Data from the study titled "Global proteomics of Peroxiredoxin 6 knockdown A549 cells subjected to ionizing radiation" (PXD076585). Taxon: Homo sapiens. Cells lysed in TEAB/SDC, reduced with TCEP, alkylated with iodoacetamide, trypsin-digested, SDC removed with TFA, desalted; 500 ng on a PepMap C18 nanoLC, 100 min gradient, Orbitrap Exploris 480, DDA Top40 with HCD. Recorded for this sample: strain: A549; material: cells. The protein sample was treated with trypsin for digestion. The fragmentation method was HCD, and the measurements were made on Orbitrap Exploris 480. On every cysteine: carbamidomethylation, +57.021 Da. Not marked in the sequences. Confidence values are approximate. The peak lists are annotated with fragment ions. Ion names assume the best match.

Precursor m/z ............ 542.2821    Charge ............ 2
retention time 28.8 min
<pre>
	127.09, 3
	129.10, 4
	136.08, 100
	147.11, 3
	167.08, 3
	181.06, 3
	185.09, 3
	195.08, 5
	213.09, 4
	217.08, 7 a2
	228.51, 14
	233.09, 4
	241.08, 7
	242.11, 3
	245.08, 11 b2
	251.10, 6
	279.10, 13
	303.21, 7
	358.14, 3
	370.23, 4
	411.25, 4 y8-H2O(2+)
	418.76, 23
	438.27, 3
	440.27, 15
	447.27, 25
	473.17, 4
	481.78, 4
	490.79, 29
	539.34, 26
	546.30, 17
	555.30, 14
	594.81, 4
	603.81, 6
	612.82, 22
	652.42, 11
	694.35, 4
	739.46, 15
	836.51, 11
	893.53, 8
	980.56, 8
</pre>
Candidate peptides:
- EDSKGLAAHR (0.50)
- something unlisted (0.50)
Neutral mass: 1082.550 Da